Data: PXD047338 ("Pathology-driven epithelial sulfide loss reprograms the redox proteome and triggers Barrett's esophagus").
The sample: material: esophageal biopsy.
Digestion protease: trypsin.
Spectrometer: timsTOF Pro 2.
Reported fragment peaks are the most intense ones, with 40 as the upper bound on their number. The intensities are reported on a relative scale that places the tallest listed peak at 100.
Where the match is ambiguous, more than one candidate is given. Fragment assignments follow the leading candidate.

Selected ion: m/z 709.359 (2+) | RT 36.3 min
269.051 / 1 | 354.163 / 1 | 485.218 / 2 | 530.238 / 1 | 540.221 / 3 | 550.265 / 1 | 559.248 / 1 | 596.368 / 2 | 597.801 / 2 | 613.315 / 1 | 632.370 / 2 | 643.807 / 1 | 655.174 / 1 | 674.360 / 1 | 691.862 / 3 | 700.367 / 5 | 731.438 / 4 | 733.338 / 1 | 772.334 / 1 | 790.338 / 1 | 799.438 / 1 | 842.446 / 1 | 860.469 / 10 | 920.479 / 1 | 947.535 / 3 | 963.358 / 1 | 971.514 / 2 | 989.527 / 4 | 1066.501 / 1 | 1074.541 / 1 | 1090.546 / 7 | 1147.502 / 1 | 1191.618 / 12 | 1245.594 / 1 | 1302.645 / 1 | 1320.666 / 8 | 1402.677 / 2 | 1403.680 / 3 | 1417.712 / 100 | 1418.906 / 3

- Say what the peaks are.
  540.22: b5-H2O, 632.37: y5, 731.44: y6, 860.47: y7, 971.51: y8-H2O, 989.53: y8, 1191.62: y10, 1302.65: y11-H2O, 1320.67: y11, 1417.71: precursor

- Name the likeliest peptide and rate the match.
  PETTEEVTDLKR, probability 99%